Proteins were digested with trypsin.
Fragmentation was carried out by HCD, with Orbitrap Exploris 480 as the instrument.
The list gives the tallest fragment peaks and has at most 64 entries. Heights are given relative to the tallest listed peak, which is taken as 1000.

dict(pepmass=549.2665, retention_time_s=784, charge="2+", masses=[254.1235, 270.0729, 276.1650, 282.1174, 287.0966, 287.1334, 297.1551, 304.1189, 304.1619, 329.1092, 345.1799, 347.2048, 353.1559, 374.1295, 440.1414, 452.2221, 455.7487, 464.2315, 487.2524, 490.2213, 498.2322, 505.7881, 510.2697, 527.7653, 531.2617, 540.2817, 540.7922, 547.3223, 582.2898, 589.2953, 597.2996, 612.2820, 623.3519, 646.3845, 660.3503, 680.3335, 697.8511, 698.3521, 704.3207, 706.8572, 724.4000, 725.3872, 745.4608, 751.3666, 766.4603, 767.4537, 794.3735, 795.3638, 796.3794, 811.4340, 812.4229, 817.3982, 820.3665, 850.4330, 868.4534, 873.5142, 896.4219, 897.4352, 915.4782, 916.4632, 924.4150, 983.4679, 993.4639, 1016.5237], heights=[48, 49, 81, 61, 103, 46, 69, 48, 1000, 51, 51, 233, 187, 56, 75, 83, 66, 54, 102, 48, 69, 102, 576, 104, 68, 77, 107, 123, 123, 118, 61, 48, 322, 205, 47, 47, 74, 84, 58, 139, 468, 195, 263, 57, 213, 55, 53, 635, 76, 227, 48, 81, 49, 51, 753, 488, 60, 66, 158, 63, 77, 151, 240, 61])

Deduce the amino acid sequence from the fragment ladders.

The precursor m/z of 549.2665 at charge 2+ translates to a neutral mass of 1096.518 Da.

The y series is read from the C-terminus and starts from water plus a proton (19.018):
y2 276.1650: +257.1472 = a mass that would fit E + K, or R + T
y3 347.2048: +71.0398 = A
y4 510.2697: +163.0649 = Y
y5 623.3519: +113.0822 = L/I
y6 724.4000: +101.0481 = T
y7 811.4340: +87.0340 = S
y8 868.4534: +57.0194 = G
y9 983.4679: +115.0145 = D
Subtract the last y ion from the whole peptide (MH+): 114.06 = N

From the N-terminus, the b series, with one proton (1.007) as its origin:
b(n) 287.0966: +286.0893 = a gap, not read here
b(n) 374.1295: +87.0329 = S

Sequence with mass gaps: NDGSTLYA(257.1472 Da). Read L as L or I.

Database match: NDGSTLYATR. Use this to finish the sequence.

TR weighs 257.149, for the gap of 257.1472.
The peptide's calculated mass is 1096.515 Da.

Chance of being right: 99%
Assignments: 270.0729: b3-NH3 | 276.1650: y2 | 287.0966: b3 | 347.2048: y3 | 374.1295: b4 | 510.2697: y4 | 623.3519: y5 | 724.4000: y6 | 811.4340: y7 | 850.4330: y8-H2O | 868.4534: y8 | 983.4679: y9